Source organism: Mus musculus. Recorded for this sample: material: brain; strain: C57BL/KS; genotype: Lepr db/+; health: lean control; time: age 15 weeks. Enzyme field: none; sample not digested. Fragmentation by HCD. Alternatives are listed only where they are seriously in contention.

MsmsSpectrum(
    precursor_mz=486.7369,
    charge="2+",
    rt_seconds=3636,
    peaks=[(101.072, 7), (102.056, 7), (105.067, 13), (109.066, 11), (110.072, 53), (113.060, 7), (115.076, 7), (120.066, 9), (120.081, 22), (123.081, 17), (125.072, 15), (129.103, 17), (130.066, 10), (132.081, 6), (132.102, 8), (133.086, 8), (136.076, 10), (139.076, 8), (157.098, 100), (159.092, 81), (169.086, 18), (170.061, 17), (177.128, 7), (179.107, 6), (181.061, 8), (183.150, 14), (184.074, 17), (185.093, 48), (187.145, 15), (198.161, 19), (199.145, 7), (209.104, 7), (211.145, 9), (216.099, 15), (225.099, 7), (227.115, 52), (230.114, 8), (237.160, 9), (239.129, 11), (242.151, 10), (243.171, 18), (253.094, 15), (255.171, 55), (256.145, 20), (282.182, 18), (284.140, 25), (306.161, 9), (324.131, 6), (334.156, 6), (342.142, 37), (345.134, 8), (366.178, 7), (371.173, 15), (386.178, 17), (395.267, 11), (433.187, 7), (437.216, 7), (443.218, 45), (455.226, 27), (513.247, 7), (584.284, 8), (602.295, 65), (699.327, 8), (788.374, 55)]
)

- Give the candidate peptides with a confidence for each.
  1. SPWFIDHA (99%)

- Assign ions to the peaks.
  {"imm. H": 110.072, "imm. F": 120.081, "a2": 157.098, "imm. W": 159.092, "b2": 185.093, "y2-H2O": 209.104, "int. DH-CO": 225.099, "y2": 227.115, "int. DH": 253.094, "int. PW-CO": 256.145, "int. PW": 284.140, "int. WF-CO": 306.161, "y3-H2O": 324.131, "int. WF": 334.156, "y3": 342.142, "int. IDH": 366.178, "b3": 371.173, "y4-H2O": 437.216, "y7^2+": 443.218, "y4": 455.226, "int. FIDH": 513.247, "y5-H2O": 584.284, "y5": 602.295, "y6": 788.374}

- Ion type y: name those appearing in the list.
  y2, y3, y4, y5, y6 and y7.